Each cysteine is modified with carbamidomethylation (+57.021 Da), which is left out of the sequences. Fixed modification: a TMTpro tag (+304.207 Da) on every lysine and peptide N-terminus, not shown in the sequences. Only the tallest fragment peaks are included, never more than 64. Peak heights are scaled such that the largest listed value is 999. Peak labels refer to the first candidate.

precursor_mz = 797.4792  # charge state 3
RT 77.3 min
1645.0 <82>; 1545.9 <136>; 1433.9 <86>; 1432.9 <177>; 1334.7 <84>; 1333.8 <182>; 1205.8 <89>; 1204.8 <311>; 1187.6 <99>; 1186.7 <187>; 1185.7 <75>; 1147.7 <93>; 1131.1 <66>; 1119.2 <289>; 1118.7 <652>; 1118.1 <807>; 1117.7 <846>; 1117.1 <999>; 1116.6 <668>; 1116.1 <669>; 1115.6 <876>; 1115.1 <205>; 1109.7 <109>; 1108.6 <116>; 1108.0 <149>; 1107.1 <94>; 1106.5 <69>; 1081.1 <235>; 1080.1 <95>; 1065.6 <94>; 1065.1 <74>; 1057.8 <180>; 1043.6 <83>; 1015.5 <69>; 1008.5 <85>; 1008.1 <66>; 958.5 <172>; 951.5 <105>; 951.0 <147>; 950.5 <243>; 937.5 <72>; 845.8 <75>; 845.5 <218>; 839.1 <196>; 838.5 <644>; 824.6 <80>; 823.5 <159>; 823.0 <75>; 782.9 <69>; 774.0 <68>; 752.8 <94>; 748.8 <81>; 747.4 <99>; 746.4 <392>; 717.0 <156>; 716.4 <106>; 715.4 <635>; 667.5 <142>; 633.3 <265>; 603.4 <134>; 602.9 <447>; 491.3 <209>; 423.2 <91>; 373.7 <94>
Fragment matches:
ion	m/z
b11++	838.5
y7	715.4
y9++	602.9
b5	746.4
y9	1204.8
b4	633.3
y16++	950.5
b6	845.5
b2	491.3
b9	1186.7
y10	1333.8
b8	1057.8
y11	1432.9
b7	958.5
y13++	823.5
y11++	717.0
y10++	667.5
y12	1545.9
b17++	1108.6
y7 M+1	716.4
b9 M+1	1187.6
b5 M+1	747.4
b5++	373.7
b16++	1065.6
y8	1147.7
b6++	423.2
y9 M+1	1205.8
y11 M+1	1433.9
y17++	1008.5
y10 M+1	1334.7
y13	1645.0
b13++	937.5
b15++	1015.5
Suggested sequence: ADAAIVLVEGKPTGVVSR 99%
Elemental formula: C94[13C]14H186N24[15N]4O31 | Theoretical neutral mass: 2389.4190 Da | Mass error: -1.3 ppm | Backbone bonds with an ion: 14 of 17 | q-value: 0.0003 | Neutral mass: 2389.416 Da

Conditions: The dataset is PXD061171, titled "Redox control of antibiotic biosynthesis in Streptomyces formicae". Biological source: Streptomyces formicae. Conditions of this sample: material: whole-cell biomass; medium: SFM agar; time: 5 days growth. Proteolysis: trypsin. Peptides were fragmented with CID and the spectra were recorded on Orbitrap Eclipse. Fragment tolerance: 0.5 m/z.